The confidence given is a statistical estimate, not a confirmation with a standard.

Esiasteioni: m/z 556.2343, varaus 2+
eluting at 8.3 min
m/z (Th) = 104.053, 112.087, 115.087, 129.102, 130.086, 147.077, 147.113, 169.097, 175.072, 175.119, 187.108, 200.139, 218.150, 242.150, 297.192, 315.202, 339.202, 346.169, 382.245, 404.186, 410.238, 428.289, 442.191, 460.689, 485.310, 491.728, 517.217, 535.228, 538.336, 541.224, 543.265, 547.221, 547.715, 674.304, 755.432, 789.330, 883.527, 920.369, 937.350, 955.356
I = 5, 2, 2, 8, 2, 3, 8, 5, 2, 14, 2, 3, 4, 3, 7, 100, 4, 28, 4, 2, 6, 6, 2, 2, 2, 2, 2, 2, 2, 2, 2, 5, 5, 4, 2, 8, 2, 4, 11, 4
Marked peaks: 104.05 -> imm(M) | 112.09 -> imm(R-17) | 147.08 -> a2 | 175.07 -> b2 | 175.12 -> y1 | 346.17 -> y5(2+) | 404.19 -> y3 | 460.69 -> y7-17(2+) | 517.22 -> internal DMRN | 543.27 -> y4-17 | 674.30 -> y5-17 | 789.33 -> y6-17 | 920.37 -> y7-17 | 937.35 -> b8
Candidates, best first:
* SSMDMRNDR (secure, 99%)
PTMs: none
Elemental formula: C40H70N16O17S2
Calculated mass: 1110.4546 Da
Matched intensity: 31%
Backbone bonds with an ion: 4 of 8
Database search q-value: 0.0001
Protein match: Prepilin-type N-terminal cleavage/methylation domain-containing protein (Amuc_1525, B2ULF9)
Observed mass: 1110.454 Da

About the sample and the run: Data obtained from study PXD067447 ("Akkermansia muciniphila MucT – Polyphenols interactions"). Organism(s): Akkermansia muciniphila ATCC BAA-835. The sample: strain: MucT (ATCC BAA-835); material: cells; medium: basal medium; treatment: vehicle control; time: 12 h. Digestion was done with trypsin. Setup: Orbitrap Exploris 480, HCD.